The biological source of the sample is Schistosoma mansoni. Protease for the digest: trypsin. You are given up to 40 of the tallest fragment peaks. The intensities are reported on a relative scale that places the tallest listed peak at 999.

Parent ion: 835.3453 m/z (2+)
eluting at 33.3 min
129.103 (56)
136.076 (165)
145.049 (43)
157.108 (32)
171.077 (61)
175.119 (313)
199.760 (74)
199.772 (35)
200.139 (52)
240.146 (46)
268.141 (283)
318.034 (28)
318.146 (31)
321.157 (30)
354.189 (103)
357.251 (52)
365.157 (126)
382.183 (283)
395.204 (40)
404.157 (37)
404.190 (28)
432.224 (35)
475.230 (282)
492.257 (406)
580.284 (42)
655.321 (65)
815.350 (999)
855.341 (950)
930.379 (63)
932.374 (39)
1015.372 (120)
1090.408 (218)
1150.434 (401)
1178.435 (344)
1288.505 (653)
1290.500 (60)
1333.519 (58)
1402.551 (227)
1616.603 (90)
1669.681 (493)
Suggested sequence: (-17.03)-QRNPTC(+57.02)DC(+57.02)YPGYR - confident
Bond coverage: 9 of 12
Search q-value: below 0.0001
Precursor neutral mass: 1668.676 Da
Interpreted peaks: 136.08: immonium Y, 157.11: y1-H2O, 175.12: y1, 240.15: a2, 268.14: b2, 318.15: internal YPG, 321.16: y2-NH3, 354.19: a3, 365.16: b3-NH3, 382.18: b3, 395.20: y3, 475.23: y4-NH3, 492.26: y4, 580.28: b5, 655.32: y5, 815.35: y6, 855.34: b7, 930.38: y7, 1015.37: b8, 1090.41: y8, 1150.43: a9, 1178.44: b9, 1288.51: y10, 1402.55: y11, 1669.68: precursor